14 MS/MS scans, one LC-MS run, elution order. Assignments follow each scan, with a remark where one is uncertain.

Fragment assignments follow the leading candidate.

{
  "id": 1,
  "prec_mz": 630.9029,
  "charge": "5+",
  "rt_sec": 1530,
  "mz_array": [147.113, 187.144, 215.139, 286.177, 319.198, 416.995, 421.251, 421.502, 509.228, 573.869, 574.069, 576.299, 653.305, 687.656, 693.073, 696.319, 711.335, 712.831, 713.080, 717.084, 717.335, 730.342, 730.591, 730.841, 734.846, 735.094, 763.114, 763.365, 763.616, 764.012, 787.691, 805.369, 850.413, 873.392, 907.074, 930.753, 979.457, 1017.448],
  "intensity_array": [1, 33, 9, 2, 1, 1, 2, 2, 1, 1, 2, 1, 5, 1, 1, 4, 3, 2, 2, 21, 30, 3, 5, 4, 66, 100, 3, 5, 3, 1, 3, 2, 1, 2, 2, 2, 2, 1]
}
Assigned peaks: 147.11: y1 | 319.20: y3 | 576.30: y5 | 805.37: y8 | 1017.45: y10 | 509.23: y10++ | 979.46: y18++ | 653.31: y18+++ | 696.32: y19+++ | 573.87: y26^5 | 215.14: b2 | 286.18: b3 | 730.34: y7-H2O | 187.14: a2 | 574.07: y26^5 M+1
Candidates, best first: {"TIAPQNAPRDESRGRSSFYPDGGDQETAK": "90%"}
Share of listed intensity explained: 21% | Backbone bonds with an ion: 9 of 28 | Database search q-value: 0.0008 | From protein: Bcl-2-associated transcription factor 1 (BCLAF1, Q9NYF8) | Order taken from the database: T1-I2, P4-D10, S12-Y19, P20-D21, G22-D24, Q25-E26, T27-A28

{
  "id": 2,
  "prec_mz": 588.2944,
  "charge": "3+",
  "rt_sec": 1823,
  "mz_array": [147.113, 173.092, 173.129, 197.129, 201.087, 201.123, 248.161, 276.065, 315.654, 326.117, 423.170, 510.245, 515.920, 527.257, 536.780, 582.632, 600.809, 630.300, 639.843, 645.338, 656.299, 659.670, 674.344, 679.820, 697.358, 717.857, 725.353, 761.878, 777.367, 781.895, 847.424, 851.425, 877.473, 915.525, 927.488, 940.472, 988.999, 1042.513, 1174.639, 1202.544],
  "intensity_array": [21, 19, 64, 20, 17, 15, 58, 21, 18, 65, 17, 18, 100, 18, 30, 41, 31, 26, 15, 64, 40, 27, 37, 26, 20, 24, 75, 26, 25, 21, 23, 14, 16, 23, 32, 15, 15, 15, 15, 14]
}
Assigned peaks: 147.11: y1 | 248.16: y2 | 877.47: y8 | 1174.64: y11 | 645.34: y12++ | 725.35: y13++ | 781.90: y14++ | 201.09: b2 | 173.09: a2
Candidates, best first: {"EALC[Carbamidomethyl]DPTVASRLSDTK": "90%"}
Share of listed intensity explained: 26% | Backbone bonds with an ion: 7 of 15 | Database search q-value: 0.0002 | Order taken from the database: E1-A2, P6-V8, A9-D14

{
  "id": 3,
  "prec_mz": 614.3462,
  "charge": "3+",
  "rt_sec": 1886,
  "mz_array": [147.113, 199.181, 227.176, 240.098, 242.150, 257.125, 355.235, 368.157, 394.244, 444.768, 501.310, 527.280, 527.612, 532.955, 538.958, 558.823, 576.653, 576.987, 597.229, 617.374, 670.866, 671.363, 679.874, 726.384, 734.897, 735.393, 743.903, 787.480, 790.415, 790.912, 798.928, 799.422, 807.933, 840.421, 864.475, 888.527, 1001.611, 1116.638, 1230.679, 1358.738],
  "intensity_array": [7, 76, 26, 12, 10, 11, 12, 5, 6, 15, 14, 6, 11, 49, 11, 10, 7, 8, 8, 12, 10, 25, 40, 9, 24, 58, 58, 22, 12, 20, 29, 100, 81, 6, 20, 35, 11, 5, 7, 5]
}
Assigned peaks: 147.11: y1 | 617.37: y5 | 787.48: y7 | 394.24: y7++ | 888.53: y8 | 444.77: y8++ | 1001.61: y9 | 501.31: y9++ | 1116.64: y10 | 558.82: y10++ | 1230.68: y11 | 1358.74: y12 | 679.87: y12++ | 743.90: y13++ | 807.93: y14++ | 538.96: y14+++ | 864.48: y15++ | 576.65: y15+++ | 227.18: b2 | 355.24: b3 | 840.42: b7 | 670.87: y12-H2O++ | 671.36: y12-NH3++ | 734.90: y13-H2O++ | 735.39: y13-NH3++ | 798.93: y14-H2O++ | 799.42: y14-NH3++ | 199.18: a2 | 242.15: int. LQ | 257.13: int. QQ | 576.99: y15+++ M+1
Candidates, best first: {"LLQQQNDITGLSRQVK": "99%"}
Share of listed intensity explained: 85% | Backbone bonds with an ion: 11 of 15 | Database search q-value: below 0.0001 | Order taken from the database: G10-L11, S12-V15

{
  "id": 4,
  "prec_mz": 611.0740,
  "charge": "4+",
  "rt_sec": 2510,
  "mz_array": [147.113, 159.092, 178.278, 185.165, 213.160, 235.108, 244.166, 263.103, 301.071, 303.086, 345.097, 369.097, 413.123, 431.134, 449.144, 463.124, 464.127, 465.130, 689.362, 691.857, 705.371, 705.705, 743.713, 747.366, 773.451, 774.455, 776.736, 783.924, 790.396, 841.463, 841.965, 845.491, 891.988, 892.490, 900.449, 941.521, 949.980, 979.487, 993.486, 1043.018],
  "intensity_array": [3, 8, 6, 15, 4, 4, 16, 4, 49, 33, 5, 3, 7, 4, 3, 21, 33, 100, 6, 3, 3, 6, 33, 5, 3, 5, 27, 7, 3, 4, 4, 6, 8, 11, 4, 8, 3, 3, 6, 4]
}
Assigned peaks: 147.11: y1 | 244.17: y2 | 689.36: y6 | 705.37: y17+++ | 743.71: y18+++ | 776.74: y19+++ | 213.16: b2 | 783.92: b13++ | 185.17: a2 | 159.09: immonium W | 705.71: y17+++ M+1
Candidates, best first: {"IVDQIRPDRQTLMWSATWPK": "90%"}
Share of listed intensity explained: 27% | Backbone bonds with an ion: 7 of 19 | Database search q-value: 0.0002 | Order taken from the database: Q4-M13, S15-W18

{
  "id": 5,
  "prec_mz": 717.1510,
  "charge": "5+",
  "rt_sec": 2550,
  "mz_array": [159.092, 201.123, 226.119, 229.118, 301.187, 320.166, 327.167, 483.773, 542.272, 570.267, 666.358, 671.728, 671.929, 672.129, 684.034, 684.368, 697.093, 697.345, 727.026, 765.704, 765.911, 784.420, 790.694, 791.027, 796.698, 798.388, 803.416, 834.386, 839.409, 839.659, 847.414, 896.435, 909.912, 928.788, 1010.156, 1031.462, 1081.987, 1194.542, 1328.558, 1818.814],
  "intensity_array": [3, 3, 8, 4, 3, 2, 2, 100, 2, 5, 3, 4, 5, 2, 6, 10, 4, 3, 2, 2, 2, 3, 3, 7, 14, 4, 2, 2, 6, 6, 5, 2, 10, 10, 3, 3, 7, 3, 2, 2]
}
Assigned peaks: 301.19: y3 | 483.77: y9++ | 727.03: y19+++ | 847.41: y22+++ | 896.44: y23+++ | 928.79: y24+++ | 229.12: b2 | 834.39: b21+++ | 201.12: a2 | 226.12: int. PQ | 327.17: int. PQT | 570.27: int. PQTGW | 666.36: int. PRVPSE | 159.09: immonium W
Candidates, best first: {"IDPQTGWPFFVDHNSRTTTWNDPRVPSEGPK": "90%"}
Share of listed intensity explained: 57% | Backbone bonds with an ion: 8 of 30 | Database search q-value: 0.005 | From protein: BAG family molecular chaperone regulator 3 (BAG3, O95817) | Order taken from the database: I1-D2, P3-W7, F10-D12, H13-N21, P23-E28, G29-K31

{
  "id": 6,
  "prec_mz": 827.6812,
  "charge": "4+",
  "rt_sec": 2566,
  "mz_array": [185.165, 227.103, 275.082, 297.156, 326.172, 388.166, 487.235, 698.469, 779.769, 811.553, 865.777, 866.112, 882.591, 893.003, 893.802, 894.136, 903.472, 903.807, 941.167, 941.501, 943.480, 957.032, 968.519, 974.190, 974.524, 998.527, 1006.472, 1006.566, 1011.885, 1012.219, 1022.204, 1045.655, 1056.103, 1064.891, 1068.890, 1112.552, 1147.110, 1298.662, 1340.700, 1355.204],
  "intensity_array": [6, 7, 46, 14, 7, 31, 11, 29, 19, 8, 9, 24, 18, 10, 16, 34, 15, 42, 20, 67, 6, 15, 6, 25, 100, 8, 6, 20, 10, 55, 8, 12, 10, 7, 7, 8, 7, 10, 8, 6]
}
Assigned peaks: 698.47: y6 | 811.55: y7 | 882.59: y8 | 1045.66: y9 | 865.78: y21+++ | 903.47: y22+++ | 941.17: y23+++ | 974.19: y24+++ | 1011.89: y25+++ | 275.08: b2 | 388.17: b3 | 487.24: b4 | 866.11: y21+++ M+1 | 903.81: y22+++ M+1
Candidates, best first: {"NC[Carbamidomethyl]IVLIDSTPYRQWYESHYALPLGRKK": "90%"}
Share of listed intensity explained: 39% | Backbone bonds with an ion: 9 of 26 | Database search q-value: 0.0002 | Order taken from the database: N1-C2, D7-H18, P22-K27

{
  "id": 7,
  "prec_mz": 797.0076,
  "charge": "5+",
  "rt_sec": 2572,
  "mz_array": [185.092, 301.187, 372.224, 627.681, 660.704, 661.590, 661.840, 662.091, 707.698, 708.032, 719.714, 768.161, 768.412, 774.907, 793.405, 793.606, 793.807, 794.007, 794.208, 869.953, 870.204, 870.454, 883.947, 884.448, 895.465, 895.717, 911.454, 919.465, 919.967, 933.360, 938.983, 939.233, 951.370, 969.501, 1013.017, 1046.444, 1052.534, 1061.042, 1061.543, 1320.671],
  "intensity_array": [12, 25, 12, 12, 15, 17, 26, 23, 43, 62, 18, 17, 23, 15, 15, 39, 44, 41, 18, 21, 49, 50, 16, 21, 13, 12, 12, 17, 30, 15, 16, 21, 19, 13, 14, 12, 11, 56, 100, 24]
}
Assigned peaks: 1320.67: y12 | 774.91: y14++ | 793.41: prec-H2O^5 | 793.61: prec-NH3^5 | 793.81: prec-NH3^5 M+1 | 794.01: prec-NH3^5 M+2 | 794.21: prec-NH3^5 M+3
Candidates, best first: {"QTSSTPSSLALTSASRIRERSESLDPDSSMDTTLILK": "60%", "another sequence or form": "40%"}

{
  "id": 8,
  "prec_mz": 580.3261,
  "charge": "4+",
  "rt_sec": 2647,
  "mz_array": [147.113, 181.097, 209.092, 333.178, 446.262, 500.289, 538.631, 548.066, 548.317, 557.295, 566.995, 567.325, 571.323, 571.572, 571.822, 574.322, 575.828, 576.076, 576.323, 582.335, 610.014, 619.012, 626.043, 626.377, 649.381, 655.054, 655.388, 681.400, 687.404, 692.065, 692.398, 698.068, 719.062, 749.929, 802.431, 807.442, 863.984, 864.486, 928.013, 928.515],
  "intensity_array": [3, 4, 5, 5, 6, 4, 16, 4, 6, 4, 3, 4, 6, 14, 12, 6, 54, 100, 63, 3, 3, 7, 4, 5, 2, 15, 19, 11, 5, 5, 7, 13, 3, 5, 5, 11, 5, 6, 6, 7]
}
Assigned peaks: 147.11: y1 | 333.18: y3 | 446.26: y4 | 574.32: y5 | 687.40: y6 | 802.43: y7 | 626.04: y16+++ | 655.05: y17+++ | 698.07: y18+++ | 548.07: y19++++ | 582.34: b15+++ | 557.30: y5-NH3 | 209.09: b2-H2O | 681.40: b12-H2O++ | 749.93: b13-H2O++ | 807.44: b14-H2O++ | 863.98: b15-H2O++ | 928.01: b16-H2O++ | 928.52: b16-NH3++ | 575.83: prec-H2O++++ | 576.08: prec-NH3++++ | 548.32: y19++++ M+1 | 576.32: prec-NH3++++ M+1 | 626.38: y16+++ M+1 | 655.39: y17+++ M+1 | 864.49: b15-H2O++ M+1
Candidates, best first: {"EPESTLRALRLLHDLQIGEK": "90%"}
Share of listed intensity explained: 81% | Backbone bonds with an ion: 10 of 19 | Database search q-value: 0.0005 | Order taken from the database: T5-H13, G18-E19

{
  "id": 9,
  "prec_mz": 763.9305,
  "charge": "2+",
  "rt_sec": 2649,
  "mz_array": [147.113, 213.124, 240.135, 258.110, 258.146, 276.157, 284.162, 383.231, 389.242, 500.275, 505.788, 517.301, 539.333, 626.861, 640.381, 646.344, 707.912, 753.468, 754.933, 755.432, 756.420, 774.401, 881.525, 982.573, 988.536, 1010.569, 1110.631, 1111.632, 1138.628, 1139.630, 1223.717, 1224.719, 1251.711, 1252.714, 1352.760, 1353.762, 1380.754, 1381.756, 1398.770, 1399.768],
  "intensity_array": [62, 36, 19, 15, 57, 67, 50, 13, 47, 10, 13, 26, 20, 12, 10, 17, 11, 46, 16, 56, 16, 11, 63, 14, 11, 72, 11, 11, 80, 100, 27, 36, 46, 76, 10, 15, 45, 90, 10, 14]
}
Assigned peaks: 147.11: y1 | 276.16: y2 | 389.24: y3 | 517.30: y4 | 646.34: y5 | 774.40: y6 | 988.54: y8 | 213.12: b2 | 284.16: b3 | 383.23: b4 | 539.33: b5 | 640.38: b6 | 753.47: b7 | 881.53: b8 | 1010.57: b9 | 505.79: b9++ | 1138.63: b10 | 1251.71: b11 | 1380.75: b12 | 258.15: y2-H2O | 500.28: y4-NH3 | 982.57: a9 | 1110.63: a10 | 1223.72: a11 | 1352.76: a12 | 754.93: prec-H2O++ | 258.11: int. QE | 1111.63: a10 M+1 | 1139.63: b10 M+1 | 1224.72: a11 M+1 | 1353.76: a12 M+1
Candidates, best first: {"[Acetyl]-AVAVRTLQEQLEK": "99%"}
Share of listed intensity explained: 78% | Backbone bonds with an ion: 11 of 12 | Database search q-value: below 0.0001 | From protein: Pinin (PNN, Q9H307) | Order taken from the database: A1-V2

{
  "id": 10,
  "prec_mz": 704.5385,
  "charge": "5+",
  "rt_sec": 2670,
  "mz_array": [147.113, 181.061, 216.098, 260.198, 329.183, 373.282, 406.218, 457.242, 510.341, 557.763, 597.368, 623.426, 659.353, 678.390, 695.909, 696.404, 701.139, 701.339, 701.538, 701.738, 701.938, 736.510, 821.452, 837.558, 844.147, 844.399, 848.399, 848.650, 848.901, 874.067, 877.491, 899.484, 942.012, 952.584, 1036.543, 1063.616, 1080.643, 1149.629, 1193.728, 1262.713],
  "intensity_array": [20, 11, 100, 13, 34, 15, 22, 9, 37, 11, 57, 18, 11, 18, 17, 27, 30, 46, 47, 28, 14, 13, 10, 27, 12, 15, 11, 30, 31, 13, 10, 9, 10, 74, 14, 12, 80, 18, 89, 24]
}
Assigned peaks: 147.11: y1 | 659.35: y5 | 557.76: b10++ | 701.14: prec-NH3^5 | 701.34: prec-NH3^5 M+1 | 701.54: prec-NH3^5 M+2 | 701.74: prec-NH3^5 M+3
Candidates, best first: {"KPTTEGFTHDWMVFVRGPEQC[Carbamidomethyl]DIQHFVEK": "60%", "another sequence or form": "40%"}

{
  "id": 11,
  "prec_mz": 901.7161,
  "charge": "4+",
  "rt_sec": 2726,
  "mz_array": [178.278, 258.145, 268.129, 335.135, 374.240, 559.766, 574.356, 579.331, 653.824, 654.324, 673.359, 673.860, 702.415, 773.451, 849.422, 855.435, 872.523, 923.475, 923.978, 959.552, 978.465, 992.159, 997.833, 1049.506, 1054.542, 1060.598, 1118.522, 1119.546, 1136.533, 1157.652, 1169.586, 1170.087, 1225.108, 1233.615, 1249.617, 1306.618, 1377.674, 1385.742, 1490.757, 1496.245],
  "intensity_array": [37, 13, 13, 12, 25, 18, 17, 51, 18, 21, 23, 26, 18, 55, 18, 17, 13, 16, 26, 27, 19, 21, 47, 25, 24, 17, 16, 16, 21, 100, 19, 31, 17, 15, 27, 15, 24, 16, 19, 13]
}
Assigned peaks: 374.24: y3 | 574.36: y5 | 702.42: y6 | 773.45: y7 | 872.52: y8 | 959.55: y9 | 1060.60: y10 | 1157.65: y11 | 579.33: y11++ | 1385.74: y13 | 849.42: b7 | 978.47: b8 | 1049.51: b9 | 1136.53: b10 | 1249.62: b11 | 653.82: b12++ | 1377.67: b13 | 1490.76: b14 | 923.48: b17++ | 258.15: y2-NH3 | 1118.52: b10-H2O | 559.77: b10-H2O++ | 654.32: b12++ M+1 | 923.98: b17++ M+1
Candidates, best first: {"SVRNYTQEASLGALQNLTAGSGPMPTSVAQTVVQK": "99%"}
Share of listed intensity explained: 64% | Backbone bonds with an ion: 18 of 34 | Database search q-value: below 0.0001 | From protein: Plakophilin-2 (PKP2, Q99959) | Order taken from the database: S1-Q7, Q15-L17, T18-G22, P23-M24, T31-V32, V33-K35

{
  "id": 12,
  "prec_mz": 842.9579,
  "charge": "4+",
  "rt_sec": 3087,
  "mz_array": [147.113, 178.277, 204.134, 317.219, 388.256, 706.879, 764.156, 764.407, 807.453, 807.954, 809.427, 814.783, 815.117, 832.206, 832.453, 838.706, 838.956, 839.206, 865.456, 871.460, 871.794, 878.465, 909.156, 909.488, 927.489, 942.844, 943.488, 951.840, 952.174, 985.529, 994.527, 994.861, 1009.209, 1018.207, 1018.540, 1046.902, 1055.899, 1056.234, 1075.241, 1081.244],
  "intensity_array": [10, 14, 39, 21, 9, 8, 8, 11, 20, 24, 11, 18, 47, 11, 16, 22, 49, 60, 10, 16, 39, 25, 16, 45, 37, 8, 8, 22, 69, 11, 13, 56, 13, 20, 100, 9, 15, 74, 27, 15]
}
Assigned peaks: 147.11: y1 | 204.13: y2 | 317.22: y3 | 388.26: y4 | 807.45: y15++ | 814.78: y22+++ | 927.49: b8 | 706.88: b12++ | 878.47: b15++ | 809.43: b21+++ | 871.46: b23+++ | 909.16: b24+++ | 951.84: b25+++ | 994.53: b26+++ | 1018.21: b27+++ | 1055.90: b28+++ | 838.71: prec-NH3++++ | 807.95: y15++ M+1 | 815.12: y22+++ M+1 | 838.96: prec-NH3++++ M+1 | 839.21: prec-NH3++++ M+2 | 871.79: b23+++ M+1 | 909.49: b24+++ M+1 | 952.17: b25+++ M+1
Candidates, best first: {"RDSQVIIDTLRDTLEERNATVVSLQQALGK": "90%"}
Share of listed intensity explained: 63% | Backbone bonds with an ion: 11 of 29 | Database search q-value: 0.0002 | From protein: E3 ubiquitin-protein ligase TRAIP (TRAIP, Q9BWF2) | Order taken from the database: R1-D8, T9-D12, T13-E15, E16-V21, V22-S23

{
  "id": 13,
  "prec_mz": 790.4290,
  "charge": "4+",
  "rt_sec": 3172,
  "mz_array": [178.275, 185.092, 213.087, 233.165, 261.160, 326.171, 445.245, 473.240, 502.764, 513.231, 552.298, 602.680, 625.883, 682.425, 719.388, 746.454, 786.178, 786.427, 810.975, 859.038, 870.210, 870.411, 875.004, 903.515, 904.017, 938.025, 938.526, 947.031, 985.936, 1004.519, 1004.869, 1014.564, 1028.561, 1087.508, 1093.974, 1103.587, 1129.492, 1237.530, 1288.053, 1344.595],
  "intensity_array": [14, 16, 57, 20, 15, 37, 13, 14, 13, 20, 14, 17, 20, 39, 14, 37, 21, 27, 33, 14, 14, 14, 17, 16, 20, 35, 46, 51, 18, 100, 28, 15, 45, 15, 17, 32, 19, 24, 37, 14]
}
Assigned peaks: 719.39: y6 | 1004.52: y9 | 502.76: y9++ | 1103.59: y10 | 552.30: y10++ | 625.88: b10++ | 682.43: b11++ | 746.45: b12++ | 810.98: b13++ | 875.00: b14++ | 903.52: b15++ | 602.68: b15+++ | 947.03: b16++ | 1028.56: b17++ | 1004.87: b26+++ | 233.17: b4-NH3++ | 938.03: b16-H2O++ | 938.53: b16-NH3++ | 786.18: prec-NH3++++ | 786.43: prec-NH3++++ M+1 | 904.02: b15++ M+1
Candidates, best first: {"VRLLREELQLLQEQGSYVGEVVRAMDK": "90%"}
Share of listed intensity explained: 63% | Backbone bonds with an ion: 11 of 26 | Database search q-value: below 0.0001 | Order taken from the database: V1-L10, G19-V21, V22-D26

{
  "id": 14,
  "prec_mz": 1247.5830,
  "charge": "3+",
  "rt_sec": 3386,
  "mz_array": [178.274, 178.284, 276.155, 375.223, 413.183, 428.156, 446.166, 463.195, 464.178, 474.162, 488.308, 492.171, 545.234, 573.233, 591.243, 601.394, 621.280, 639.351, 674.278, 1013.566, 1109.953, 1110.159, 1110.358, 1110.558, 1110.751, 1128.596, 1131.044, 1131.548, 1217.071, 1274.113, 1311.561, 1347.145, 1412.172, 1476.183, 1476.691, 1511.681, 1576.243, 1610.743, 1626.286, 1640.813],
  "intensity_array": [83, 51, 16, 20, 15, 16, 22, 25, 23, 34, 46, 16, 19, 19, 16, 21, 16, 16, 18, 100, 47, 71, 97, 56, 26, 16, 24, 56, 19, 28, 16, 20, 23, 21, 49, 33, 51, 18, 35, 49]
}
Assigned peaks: 276.16: y2 | 375.22: y3 | 488.31: y4 | 601.39: y5 | 1013.57: y8 | 1128.60: y9 | 1640.81: y14 | 1131.04: y18++ | 1217.07: y20++ | 1347.15: y22++ | 1476.18: y24++ | 1576.24: y26++ | 474.16: b5-NH3 | 573.23: b6-NH3 | 413.18: int. PEW | 621.28: int. DYRW | 639.35: int. PEWIL | 1131.55: y18++ M+1 | 1476.69: y24++ M+1
Candidates, best first: {"NGDGFVSLEEFLGDYRWDPTANEDPEWILVEK": "90%"}
Share of listed intensity explained: 45% | Backbone bonds with an ion: 12 of 31 | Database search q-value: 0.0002 | From protein: Reticulocalbin-2 (RCN2, Q14257) | Order taken from the database: N1-V6, S7-L8, F11-L12, G13-D14, Y15-D18, P19-E23, P25-W27, E31-K32

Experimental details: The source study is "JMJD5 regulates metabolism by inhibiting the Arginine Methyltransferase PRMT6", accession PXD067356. The study's record names Homo sapiens and Mus musculus. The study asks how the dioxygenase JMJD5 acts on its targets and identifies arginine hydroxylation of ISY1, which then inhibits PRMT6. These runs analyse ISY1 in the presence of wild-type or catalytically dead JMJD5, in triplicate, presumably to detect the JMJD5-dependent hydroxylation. The proteins underwent trypsin digestion. Fragmentation by HCD; spectra measured on Orbitrap Fusion Lumos.